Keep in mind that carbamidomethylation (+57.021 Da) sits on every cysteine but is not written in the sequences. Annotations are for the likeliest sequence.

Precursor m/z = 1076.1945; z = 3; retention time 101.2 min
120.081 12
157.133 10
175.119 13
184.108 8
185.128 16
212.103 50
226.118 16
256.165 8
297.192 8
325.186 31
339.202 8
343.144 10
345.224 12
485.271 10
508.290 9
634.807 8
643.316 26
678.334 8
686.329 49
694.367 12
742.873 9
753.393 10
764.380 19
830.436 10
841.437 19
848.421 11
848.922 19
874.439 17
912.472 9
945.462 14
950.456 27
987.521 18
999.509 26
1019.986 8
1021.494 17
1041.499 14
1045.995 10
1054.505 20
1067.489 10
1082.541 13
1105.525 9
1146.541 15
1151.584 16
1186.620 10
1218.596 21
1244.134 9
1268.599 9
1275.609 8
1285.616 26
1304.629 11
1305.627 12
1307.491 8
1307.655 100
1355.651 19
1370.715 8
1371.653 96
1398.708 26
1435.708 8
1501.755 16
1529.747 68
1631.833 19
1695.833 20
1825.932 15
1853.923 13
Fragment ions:
y11-CH4SO 1307.655
y11 1371.653
y11²⁺ 686.329
internal PNI 325.186
y8 999.509
y18-H2O²⁺ 1054.505
y14 1695.833
y6 841.437
y14²⁺ iso1 848.922
y14-CH4SO 1631.833
b2 185.128
y9 1146.541
y9-CH4SO 1082.541
y1 175.119
y5 694.367
imm(F) 120.081
y3 345.224
y14²⁺ 848.421
internal MPN 343.144
a2 157.133
y4 508.290
y7 912.472
b12-H2O 1268.599
b20-NH3²⁺ 1105.525
y12²⁺ 742.873
b4-H2O 339.202
b3 256.165
b12-H2O²⁺ 634.807
Proposed sequence: IAATMENAQK(ac)GEIMPNIPQM(ox)SAFWYAVR isolated at M+1 (90%)
Mods: acetylation on K10 and oxidation on M20 | Formula: C143H221N37O42S3 | Calculated monoisotopic mass: 3224.5457 Da | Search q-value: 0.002 | From protein: Maltose/maltodextrin-binding periplasmic protein (malE, P0AEX9) | Position in protein: 343-370 | Order taken from the database: I1-A2, T4-M14, P15-N16, P18-Q19, A26-V27

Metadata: The sample material stems from Homo sapiens. The sample: material: recombinant DNMT3A1 (1-427) in complex with H3Kc36me2 nucleosomes; treatment: EDC/sulfo-NHS cross-linking; extract: gel bands above DNMT3A1 1-427, tryptic digest. Proteolysis: trypsin. The measurements were made on Orbitrap Fusion Lumos.